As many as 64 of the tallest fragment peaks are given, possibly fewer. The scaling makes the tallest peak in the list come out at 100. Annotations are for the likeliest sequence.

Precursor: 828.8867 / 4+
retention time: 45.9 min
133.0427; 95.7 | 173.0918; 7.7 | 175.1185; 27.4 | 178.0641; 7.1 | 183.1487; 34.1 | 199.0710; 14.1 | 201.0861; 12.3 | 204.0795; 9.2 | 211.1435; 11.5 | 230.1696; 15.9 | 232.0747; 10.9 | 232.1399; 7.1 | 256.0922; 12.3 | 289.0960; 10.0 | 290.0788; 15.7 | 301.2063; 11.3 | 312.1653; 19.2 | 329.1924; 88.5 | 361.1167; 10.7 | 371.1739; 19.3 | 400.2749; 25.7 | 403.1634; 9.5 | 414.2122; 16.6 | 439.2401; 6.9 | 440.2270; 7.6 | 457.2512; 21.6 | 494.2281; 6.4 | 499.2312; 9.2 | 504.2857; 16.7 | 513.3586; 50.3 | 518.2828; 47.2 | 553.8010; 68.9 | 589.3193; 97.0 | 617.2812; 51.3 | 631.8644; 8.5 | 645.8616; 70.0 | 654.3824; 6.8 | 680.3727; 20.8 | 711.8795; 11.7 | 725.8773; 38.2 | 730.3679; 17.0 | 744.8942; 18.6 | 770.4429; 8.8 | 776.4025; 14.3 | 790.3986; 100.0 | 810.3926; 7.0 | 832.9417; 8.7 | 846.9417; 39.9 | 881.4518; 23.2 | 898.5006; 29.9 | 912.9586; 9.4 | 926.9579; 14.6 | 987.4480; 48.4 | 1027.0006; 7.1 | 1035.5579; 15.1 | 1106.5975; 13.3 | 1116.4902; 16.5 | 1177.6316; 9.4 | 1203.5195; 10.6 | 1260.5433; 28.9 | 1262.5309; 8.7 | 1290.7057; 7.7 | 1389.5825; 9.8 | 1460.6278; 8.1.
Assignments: y1 +R 175.12, y2 +G 232.14, y3 +P 329.19, y4 +Q 457.25, y5 +C(+57.02) 617.28, y6 +I 730.37, y7^2+ +P 414.21, y8 +C(+57.02) 987.45, y8^2+ 494.23, y9 +E 1116.49, y10 +S 1203.52, y11 +G 1260.54, y12 +E 1389.58, y13 +A 1460.63, b1 +(+229.16)-A 301.21, b2 +V 400.27, b3 +L 513.36, b5 +PC(+57.02) 770.44, b6 +Q 898.50, b7 +H 1035.56, b7^2+ 518.28, b8 +A 1106.60, b8^2+ 553.80, b9 +A 1177.63, b9^2+ 589.32, b10 +L 1290.71, b10^2+ 645.86, b11^2+ +C(+57.02) 725.88, b12^2+ +E 790.40, b13^2+ +L 846.94, b14^2+ +C(+57.02) 926.96, b16^2+ +AE 1027.00, y3-NH3 312.17, y4-H2O 439.24, y4-NH3 440.23, y7-NH3 810.39, AE-CO internal 173.09, LP-CO internal 183.15, AE internal 201.09, C(+57.02)A-CO internal 204.08, LP internal 211.14, C(+57.02)A internal 232.07, C(+57.02)Q internal 289.10, C(+57.02)E internal 290.08, C(+57.02)AE internal 361.12, LPC(+57.02) internal 371.17, LC(+57.02)E internal 403.16, LPC(+57.02)Q internal 499.23, Imm-C(cam) 133.04, intact tag 230.17
Likeliest peptide: (+229.16)-AVLPC(+57.02)QHAALC(+57.02)ELC(+57.02)AEGSEC(+57.02)PIC(+57.02)QPGR (99%)
Modified residues: a TMT 6/10/11-plex tag on the N-terminus, carbamidomethylation on C5, carbamidomethylation on C11, carbamidomethylation on C14, carbamidomethylation on C20 and carbamidomethylation on C23 | Molecular formula: C133[13C]4H223N40[15N]O44S5 | Calculated monoisotopic mass: 3311.5181 Da | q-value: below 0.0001 | Protein: RING finger protein unkempt homolog (UNK, Q9C0B0) | Residues: 778-804 | Species: Homo sapiens | Precursor neutral mass: 3311.518 Da

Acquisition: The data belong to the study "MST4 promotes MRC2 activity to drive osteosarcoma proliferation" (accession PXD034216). The sample was obtained from Homo sapiens. Sample conditions: strain: SaOS-2; material: osteosarcoma cells; tmt mix: MST4 overexpression and empty vector control, three replicates each. Proteins were subjected to digestion with trypsin. Measured on Orbitrap Fusion (HCD).